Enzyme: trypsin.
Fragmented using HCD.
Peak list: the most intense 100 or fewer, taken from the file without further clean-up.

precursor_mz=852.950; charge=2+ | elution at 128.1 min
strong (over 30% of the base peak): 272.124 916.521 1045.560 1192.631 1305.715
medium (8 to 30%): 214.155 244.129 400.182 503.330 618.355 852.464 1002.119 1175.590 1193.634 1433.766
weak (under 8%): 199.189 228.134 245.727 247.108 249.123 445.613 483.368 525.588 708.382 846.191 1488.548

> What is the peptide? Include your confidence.
  DGVQIFEGQLDSLKR | 99%

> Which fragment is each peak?
internal VQ = 228.13, a3 = 244.13, b3 = 272.12, b4 = 400.18, y4 = 503.33, y5 = 618.36, y12-H2O++ = 708.38, y8 = 916.52, y9 = 1045.56, y10 = 1192.63, y10 isotope = 1193.63, y11 = 1305.72, y12 = 1433.77

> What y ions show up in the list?
y4, y5, y8, y9, y10, y11 and y12.

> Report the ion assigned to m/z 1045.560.
At m/z 1045.560: y9, corresponding to the last 9 residues (EGQLDSLKR), charge 1+.